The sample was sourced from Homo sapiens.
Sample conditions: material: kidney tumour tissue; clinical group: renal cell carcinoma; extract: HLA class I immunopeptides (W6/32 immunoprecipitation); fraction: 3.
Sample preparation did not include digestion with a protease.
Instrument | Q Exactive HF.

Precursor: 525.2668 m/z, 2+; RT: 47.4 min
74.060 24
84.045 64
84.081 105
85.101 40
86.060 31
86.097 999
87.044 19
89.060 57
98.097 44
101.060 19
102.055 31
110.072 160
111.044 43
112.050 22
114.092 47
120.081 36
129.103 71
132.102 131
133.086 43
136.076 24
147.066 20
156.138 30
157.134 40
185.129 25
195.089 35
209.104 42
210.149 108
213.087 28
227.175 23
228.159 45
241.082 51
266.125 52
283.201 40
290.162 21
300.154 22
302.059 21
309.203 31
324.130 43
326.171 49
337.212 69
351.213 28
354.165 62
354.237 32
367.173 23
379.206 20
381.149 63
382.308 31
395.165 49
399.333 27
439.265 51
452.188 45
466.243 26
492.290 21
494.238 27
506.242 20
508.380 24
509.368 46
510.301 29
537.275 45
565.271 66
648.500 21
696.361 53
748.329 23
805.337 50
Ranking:
- (pyro)-QEIADAHGLL [99%]
Formula: C46H72N12O16 | Protein match: Amyloid-beta A4 precursor protein-binding family A member 3 (APBA3, O96018)
Identified fragments: 132.102 -> y1 +L, 439.265 -> y4 +HGL, 510.301 -> y5 +A, 696.361 -> y7 +AD, 241.082 -> b2 +(pyro)-QE, 354.165 -> b3 +I, 748.329 -> b7, 805.337 -> b8 +G, 114.092 -> y1-H2O, 227.175 -> y2-H2O, 84.045 -> a1, 213.087 -> a2, 326.171 -> a3, 157.134 -> int IA-CO, 185.129 -> int IA, 195.089 -> int HG, 209.104 -> int AH, 266.125 -> int AHG, 300.154 -> int IAD, 324.130 -> int DAH, 379.206 -> int AHGL, 381.149 -> int DAHG, 395.165 -> int ADAH, 86.097 -> immonium L/I, 102.055 -> immonium E, 110.072 -> immonium H